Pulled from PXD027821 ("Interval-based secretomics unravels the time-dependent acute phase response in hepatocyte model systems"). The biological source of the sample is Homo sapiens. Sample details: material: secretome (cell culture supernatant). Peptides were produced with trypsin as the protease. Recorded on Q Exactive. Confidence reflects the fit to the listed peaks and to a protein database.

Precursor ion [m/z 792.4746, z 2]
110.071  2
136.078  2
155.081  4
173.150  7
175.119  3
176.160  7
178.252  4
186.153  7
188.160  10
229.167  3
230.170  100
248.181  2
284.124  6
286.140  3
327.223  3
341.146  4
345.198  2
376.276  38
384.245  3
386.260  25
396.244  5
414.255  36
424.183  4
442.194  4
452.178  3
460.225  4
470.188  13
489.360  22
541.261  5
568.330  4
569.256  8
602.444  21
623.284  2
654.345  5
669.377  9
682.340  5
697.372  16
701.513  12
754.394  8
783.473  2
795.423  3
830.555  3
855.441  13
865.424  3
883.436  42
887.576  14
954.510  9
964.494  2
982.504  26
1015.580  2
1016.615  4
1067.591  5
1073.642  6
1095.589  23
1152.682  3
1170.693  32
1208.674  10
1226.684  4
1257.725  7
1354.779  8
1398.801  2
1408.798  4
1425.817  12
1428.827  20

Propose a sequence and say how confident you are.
{"(tmt)-PSPGEGEVLLK(tmt)": "99%"}

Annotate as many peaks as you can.
155.081 PG internal
230.170 tag ion
284.124 PGE internal
286.140 GEV internal
327.223 b1
341.146 PGEG internal
376.276 y1
386.260 a2
396.244 b2-H2O
414.255 b2
470.188 PGEGE internal
489.360 y2
568.330 b4
569.256 PGEGEV internal
602.444 y3
669.377 a5
697.372 b5
701.513 y4
754.394 b6
783.473 prec-H2O++
830.555 y5
855.441 a7
865.424 b7-H2O
883.436 b7
887.576 y6
954.510 a8
964.494 b8-H2O
982.504 b8
1016.615 y7
1067.591 a9
1073.642 y8
1095.589 b9
1152.682 y9-H2O
1170.693 y9
1208.674 b10
1257.725 y10

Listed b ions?
b1, b2, b4, b5, b6, b7, b8, b9 and b10.